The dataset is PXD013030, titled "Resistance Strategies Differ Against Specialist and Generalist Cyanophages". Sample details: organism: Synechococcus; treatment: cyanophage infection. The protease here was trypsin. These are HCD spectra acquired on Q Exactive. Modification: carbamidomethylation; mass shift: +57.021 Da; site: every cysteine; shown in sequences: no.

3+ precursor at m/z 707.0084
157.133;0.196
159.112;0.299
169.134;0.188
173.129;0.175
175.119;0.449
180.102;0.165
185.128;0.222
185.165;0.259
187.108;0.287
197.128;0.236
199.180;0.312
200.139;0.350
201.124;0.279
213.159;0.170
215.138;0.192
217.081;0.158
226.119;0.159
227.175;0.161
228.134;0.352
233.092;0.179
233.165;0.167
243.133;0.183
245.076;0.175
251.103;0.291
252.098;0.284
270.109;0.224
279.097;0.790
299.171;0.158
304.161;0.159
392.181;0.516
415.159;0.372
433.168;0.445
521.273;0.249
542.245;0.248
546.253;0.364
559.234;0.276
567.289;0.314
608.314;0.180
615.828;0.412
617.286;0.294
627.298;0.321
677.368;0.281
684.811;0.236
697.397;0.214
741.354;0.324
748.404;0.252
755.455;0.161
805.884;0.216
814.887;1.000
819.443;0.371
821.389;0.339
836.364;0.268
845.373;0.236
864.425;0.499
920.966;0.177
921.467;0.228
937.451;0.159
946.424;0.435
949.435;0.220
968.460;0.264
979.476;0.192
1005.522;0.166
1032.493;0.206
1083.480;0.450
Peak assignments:
* 175.119 = y1 +R
* 567.289 = y4 +QTY
* 845.373 = y6 +YD
* 946.424 = y7 +T
* 1083.480 = y8 +H
* 542.245 = y8 2+
* 627.298 = y10 2+ +GL
* 684.811 = y11 2+ +D
* 741.354 = y12 2+ +I
* 814.887 = y13 2+ +F
* 864.425 = y14 2+ +V
* 920.966 = y15 2+ +L
* 279.097 = b2 +YD
* 392.181 = b3 +L
* 805.884 = y13-H2O 2+
* 251.103 = a2
* 921.467 = y15 2+ isotope
Leading candidate: YDLVFIDGLHTYDQTYR, 0.99
Molecular formula: C98H139N23O30; Calculated monoisotopic mass: 2118.0058 Da; Precursor mass error: -1.2 ppm; Matched intensity: 37%; Bond coverage: 11 of 16; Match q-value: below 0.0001; Precursor neutral mass: 2118.003 Da; Residues whose order the peaks leave open: Y1-D2, G8-L9, Y12-D13, Q14-Y16